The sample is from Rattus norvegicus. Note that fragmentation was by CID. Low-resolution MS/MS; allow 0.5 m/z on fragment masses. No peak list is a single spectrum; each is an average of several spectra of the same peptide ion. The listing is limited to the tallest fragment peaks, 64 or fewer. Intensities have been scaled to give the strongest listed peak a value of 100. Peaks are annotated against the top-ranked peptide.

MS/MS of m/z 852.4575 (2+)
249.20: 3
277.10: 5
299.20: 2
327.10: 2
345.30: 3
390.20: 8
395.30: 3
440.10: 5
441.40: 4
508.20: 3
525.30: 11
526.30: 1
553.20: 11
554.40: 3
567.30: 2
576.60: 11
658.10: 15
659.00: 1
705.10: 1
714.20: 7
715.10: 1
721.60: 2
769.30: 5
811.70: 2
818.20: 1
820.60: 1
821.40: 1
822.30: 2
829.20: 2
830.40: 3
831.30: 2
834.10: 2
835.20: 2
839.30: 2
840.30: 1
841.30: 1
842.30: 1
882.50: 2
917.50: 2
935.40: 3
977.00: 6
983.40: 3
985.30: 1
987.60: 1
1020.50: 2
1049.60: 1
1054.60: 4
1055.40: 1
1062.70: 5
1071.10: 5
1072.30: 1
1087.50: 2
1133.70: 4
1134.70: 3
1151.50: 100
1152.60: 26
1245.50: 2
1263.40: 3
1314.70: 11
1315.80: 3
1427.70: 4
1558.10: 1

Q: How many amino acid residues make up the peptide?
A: Number of residues: 14.

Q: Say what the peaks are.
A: 769.30 is y6, 882.50 is y7 +L, 983.40 is y8 +T, 1054.60 is y9 +A, 1151.50 is y10 +P, 576.60 is y10^2+, 1314.70 is y11 +Y, 658.10 is y11^2+, 1427.70 is y12 +L, 390.20 is b3 +YLL, 553.20 is b4 +Y, 822.30 is b7 +PAT, 935.40 is b8 +L, 249.20 is a2, 525.30 is a4, 1055.40 is y9 M+1, 1152.60 is y10 M+1, 1315.80 is y11 M+1

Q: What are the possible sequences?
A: {"YLLYPATLNTLFM(ox)K": 0.99}

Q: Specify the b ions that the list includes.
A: b3, b4, b7 and b8.